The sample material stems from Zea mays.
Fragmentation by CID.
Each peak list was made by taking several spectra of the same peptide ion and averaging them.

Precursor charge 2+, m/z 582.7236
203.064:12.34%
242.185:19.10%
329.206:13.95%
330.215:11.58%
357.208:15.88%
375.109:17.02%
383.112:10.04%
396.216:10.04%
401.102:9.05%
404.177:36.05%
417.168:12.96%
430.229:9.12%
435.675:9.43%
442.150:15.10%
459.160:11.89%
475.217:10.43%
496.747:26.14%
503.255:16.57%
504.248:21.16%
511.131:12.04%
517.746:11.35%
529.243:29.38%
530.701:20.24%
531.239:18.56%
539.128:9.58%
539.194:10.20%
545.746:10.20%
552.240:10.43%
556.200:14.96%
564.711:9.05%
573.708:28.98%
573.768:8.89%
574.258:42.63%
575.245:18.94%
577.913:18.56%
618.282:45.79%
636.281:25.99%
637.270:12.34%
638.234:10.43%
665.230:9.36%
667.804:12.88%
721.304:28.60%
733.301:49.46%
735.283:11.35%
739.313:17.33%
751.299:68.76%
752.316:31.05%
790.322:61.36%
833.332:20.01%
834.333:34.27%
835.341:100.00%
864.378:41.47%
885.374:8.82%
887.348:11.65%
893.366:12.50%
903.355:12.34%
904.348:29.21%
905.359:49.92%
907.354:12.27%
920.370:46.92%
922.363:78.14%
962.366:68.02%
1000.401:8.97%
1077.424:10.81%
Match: SDGDGDDVNDR
Confidence: 0.99
Modifications: none
Molecular formula: C42H65N15O24
Theoretical neutral mass: 1163.4327 Da
Intensity explained: 29%
Backbone bonds with an ion: 8 of 10
Stretches of unproven order: N9-R11
Fragment matches: 404.177 = y3, 503.255 = y4, 618.282 = y5, 733.301 = y6, 790.322 = y7, 905.359 = y8, 962.366 = y9, 1077.424 = y10, 539.194 = y10 2+, 203.064 = b2, 375.109 = b4, 887.348 = y8-H2O, 530.701 = y10-NH3 2+, 573.708 = precursor-H2O 2+